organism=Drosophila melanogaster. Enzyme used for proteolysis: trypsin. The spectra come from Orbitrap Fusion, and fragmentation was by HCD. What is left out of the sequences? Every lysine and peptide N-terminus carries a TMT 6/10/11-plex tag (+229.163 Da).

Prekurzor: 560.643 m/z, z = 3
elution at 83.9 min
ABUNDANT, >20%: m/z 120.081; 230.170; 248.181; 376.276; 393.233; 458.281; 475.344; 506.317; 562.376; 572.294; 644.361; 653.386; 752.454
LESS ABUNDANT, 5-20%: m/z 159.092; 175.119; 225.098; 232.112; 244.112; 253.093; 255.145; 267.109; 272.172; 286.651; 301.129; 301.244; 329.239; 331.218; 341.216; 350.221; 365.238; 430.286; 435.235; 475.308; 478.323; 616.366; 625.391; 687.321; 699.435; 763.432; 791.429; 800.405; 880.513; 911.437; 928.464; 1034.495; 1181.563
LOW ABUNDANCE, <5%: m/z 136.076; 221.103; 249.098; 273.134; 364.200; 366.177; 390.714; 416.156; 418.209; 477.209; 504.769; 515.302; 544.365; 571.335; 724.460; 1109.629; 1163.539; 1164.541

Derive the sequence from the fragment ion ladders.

The uncharged mass of the precursor at m/z 560.643 (3+) is 1678.907 Da.

The y series goes from the C-terminus, and its starting value is water plus a proton (19.018):
y1 175.119: +156.101 = R
y2 272.172: +97.053 = P
y3 435.235: +163.063 = Y
y4 572.294: +137.059 = H
y5 687.321: +115.027 = D
y6 800.405: +113.084 = L/I
y7 928.464: +128.059 = Q
Going from the last y ion to the whole peptide (MH+): 751.45 = unidentified residues

Starting from a proton (1.007), the b series reads from the N-terminus:
b1 393.233: +392.226 = Y with the terminal +229.16
b2 506.317: +113.084 = L/I
b3 653.386: +147.069 = F
b4 752.454: +99.068 = V
b5 880.513: +128.059 = Q

Record: peptide YLFVQLDHYPR, matched; mass 1678.903 Da, calculated. Caveat: nothing in these steps tells L from I.

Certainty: confident, 99%
Fragment ions: imm. F = 120.081, imm. Y = 136.076, y1 = 175.119, internal DH-CO = 225.098, tag ion = 230.170, internal DH = 253.093, y2-NH3 = 255.145, y2 = 272.172, internal HY-CO = 273.134, y4++ = 286.651, internal HY = 301.129, internal VQL = 341.216, a1 = 365.238, internal LDH = 366.177, b1 = 393.233, internal DHY = 416.156, y3-NH3 = 418.209, y3 = 435.235, a2 = 478.323, b2 = 506.317, y4 = 572.294, a3 = 625.391, b3 = 653.386, y5 = 687.321, a4 = 724.460, b4 = 752.454, y6 = 800.405, b5 = 880.513, y7-NH3 = 911.437, y7 = 928.464